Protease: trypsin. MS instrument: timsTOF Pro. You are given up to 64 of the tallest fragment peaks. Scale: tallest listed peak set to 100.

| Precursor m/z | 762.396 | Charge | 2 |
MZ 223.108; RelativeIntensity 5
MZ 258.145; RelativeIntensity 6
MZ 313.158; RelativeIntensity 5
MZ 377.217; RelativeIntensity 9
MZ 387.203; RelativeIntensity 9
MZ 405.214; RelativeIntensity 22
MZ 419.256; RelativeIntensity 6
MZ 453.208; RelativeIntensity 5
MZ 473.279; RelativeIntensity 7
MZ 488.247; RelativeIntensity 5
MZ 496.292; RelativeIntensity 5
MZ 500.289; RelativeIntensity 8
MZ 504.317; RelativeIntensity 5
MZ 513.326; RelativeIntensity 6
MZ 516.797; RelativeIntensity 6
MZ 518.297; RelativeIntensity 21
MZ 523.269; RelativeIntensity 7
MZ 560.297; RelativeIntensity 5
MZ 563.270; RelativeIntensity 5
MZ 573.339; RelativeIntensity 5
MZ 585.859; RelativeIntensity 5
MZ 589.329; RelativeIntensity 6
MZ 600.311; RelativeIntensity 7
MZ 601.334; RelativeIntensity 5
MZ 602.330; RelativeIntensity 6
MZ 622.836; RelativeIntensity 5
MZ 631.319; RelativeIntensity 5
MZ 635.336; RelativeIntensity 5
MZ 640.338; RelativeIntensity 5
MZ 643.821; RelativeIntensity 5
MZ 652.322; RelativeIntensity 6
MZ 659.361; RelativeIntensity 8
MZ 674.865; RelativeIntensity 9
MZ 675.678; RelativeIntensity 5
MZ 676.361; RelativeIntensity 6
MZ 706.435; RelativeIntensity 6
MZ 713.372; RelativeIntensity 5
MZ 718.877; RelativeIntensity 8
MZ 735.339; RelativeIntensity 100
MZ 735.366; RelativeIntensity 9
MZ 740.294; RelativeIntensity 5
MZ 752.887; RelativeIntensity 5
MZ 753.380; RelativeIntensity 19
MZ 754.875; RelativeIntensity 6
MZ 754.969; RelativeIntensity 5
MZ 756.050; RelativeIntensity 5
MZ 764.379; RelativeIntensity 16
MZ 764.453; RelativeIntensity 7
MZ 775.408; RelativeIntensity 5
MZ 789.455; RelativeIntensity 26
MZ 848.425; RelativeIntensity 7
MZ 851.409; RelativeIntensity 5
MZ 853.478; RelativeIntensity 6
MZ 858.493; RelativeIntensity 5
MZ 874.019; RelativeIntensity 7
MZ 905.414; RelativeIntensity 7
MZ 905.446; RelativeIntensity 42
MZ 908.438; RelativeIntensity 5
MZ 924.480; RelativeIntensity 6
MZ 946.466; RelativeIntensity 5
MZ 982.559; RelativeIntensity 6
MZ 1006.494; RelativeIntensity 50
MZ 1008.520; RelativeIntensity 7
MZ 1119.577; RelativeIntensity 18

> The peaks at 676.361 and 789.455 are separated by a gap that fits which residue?
The interval measures 113.094 and matches leucine or isoleucine (L/I), residue mass 113.084.

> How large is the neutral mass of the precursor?
The expression (m/z − 1.00728) × 2 evaluates to 1522.777 Da.

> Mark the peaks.
ion	m/z
y(4)	523.269
y(6)	735.339
y(7)	848.425
y(8)	905.446
y(9)	1006.494
y(10)	1119.577
y(10)(2+)	560.297
y(13)(2+)	718.877
b(3)	258.145
b(4)	405.214
b(5)	518.297
b(7)	676.361
b(8)	789.455
b(4)-H2O	387.203
b(5)-H2O	500.289
b(6)-H2O	601.334
a(4)	377.217
precursor-H2O(2+)	753.380

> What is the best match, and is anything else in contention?
SLGFLTGLPDNYAR, secure

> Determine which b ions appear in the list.
b3, b4, b5, b7 and b8.

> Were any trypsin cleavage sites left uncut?
No, none.